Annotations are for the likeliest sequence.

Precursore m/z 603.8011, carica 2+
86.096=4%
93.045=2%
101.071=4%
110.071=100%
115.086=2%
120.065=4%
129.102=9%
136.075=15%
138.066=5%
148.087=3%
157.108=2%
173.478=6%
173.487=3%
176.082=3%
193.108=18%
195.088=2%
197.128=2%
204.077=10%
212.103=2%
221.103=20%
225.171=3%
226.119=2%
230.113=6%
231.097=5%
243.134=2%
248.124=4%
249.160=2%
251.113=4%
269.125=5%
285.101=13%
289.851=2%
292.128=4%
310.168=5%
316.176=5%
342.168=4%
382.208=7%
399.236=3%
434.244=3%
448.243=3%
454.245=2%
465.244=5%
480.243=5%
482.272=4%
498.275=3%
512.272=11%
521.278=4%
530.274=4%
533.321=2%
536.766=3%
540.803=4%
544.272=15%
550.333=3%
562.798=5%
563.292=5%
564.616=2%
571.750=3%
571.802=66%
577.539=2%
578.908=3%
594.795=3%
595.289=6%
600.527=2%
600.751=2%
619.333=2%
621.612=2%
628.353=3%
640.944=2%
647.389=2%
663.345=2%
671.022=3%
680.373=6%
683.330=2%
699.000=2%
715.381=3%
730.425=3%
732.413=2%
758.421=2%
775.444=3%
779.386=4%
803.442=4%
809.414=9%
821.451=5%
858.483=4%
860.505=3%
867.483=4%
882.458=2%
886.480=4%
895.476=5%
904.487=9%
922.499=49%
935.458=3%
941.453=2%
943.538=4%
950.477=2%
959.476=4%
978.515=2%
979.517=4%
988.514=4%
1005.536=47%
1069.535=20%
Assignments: {"120.065": "y(1)", "248.124": "y(2)", "680.373": "y(5)", "809.414": "y(6)", "922.499": "y(7)", "1069.535": "y(8)", "285.101": "b(2)", "683.330": "b(5)", "342.168": "b(5)++", "959.476": "b(7)", "480.243": "b(7)++", "544.272": "b(8)++", "230.113": "y(2)-H2O", "231.097": "y(2)-NH3", "663.345": "y(5)-NH3", "904.487": "y(7)-H2O", "1005.536": "y(8)-CH4SO", "221.103": "b(2)-CH4SO", "619.333": "b(5)-CH4SO", "732.413": "b(6)-CH4SO", "779.386": "b(6)-NH3", "895.476": "b(7)-CH4SO", "571.802": "precursor-CH4SO++", "594.795": "precursor-H2O++", "595.289": "precursor-NH3++", "243.134": "internal LE", "292.128": "internal YQ", "399.236": "internal LER", "86.096": "imm. L/I", "101.071": "imm. Q", "110.071": "imm. H", "136.075": "imm. Y"}
Top hit: HM(ox)LERLYQT, 99%
PTMs: oxidation on M2; Molecular formula: C52H83N15O16S; Calculated mass: 1205.5863 Da; Mass error: +1.1 ppm; Bonds covered: 7 of 8; Protein: Zinc finger protein 136 (ZNF136, P52737); Position in protein: 66-74; Protein's organism: Homo sapiens; Precursor neutral mass: 1205.588 Da; Order not shown by the fragments: L6-Y7

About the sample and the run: The origin of the sample is Homo sapiens. Conditions of this sample: run type: fraction series; strain: SK-N-MC expressing HLA-A*02:01; material: cells; health: Ewing sarcoma; treatment: interferon gamma; dose: 100 IU/mL; time: 24 h; extract: HLA class I peptides (bb7.2 immunoprecipitation); fraction: 7. Proteolytic digestion was not part of the sample preparation. Instrument used: Orbitrap Fusion. Fragmentation used: HCD.